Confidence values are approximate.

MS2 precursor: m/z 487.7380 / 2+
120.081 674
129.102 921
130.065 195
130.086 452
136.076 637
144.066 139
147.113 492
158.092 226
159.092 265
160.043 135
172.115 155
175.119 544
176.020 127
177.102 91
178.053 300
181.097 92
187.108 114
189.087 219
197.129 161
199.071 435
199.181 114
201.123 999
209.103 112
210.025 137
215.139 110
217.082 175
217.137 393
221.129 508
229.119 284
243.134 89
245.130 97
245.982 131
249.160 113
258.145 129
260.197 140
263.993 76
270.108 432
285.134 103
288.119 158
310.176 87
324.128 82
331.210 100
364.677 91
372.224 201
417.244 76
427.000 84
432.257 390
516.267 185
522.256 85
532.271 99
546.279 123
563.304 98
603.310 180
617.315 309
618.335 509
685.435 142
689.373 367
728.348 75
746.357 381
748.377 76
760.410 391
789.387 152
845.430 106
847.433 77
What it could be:
* DIETGFHR - 98%
Mods: none
Error: -0.3 ppm
Backbone bonds with an ion: 4 of 7
Source protein: Protein SGT1 homolog (SUGT1, Q9Y2Z0)
Neutral mass: 973.461 Da
Cleavage: one end was not made by the enzyme
Order taken from the database: D1-I2, G5-H7
Assigned peaks: F immonium = 120.081 | y1-NH3 = 158.092 | y1 = 175.119 | a2 = 201.123 | b2 = 229.119 | int(ETG-H2O) = 270.108 | int(ETG) = 288.119 | y6-H2O²⁺ = 364.677 | y4 = 516.267 | y5 = 617.315 | y6-H2O = 728.348 | y6 = 746.357

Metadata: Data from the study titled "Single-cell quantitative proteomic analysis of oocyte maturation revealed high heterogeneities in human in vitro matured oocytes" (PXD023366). Species sampled: Homo sapiens. Experimental condition: material: oocyte (single cell); time: metaphase II; treatment: in vitro maturation. Protease for the digest: trypsin. Measured on Q Exactive HF (HCD).